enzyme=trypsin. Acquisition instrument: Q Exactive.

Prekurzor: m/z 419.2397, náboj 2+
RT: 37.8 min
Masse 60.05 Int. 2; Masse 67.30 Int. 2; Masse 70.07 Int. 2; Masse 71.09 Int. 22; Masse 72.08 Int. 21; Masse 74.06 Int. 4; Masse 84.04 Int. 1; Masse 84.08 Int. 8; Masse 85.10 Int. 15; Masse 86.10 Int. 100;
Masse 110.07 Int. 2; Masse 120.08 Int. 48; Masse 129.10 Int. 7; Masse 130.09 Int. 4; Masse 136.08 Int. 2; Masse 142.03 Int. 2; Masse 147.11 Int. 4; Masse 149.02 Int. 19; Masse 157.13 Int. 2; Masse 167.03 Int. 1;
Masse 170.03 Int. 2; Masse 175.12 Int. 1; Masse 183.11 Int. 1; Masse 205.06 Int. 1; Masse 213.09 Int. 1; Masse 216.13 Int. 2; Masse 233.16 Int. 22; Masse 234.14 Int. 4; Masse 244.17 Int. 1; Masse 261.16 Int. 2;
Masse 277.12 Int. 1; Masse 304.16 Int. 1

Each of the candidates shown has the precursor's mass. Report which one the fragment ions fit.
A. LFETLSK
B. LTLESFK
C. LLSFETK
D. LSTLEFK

The peptide is LFETLSK (A).

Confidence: 0.90
Identified fragments:
- imm S, 60.05
- imm T, 74.06
- imm E-H2O, 84.04
- imm K-NH3, 84.08
- imm L/I, 86.10
- imm F, 120.08
- y(1)-H2O, 129.10
- y(1)-NH3, 130.09
- y(1), 147.11
- y(2)-H2O, 216.13
- a(2), 233.16
- y(2), 234.14
- b(2), 261.16
- internal FE, 277.12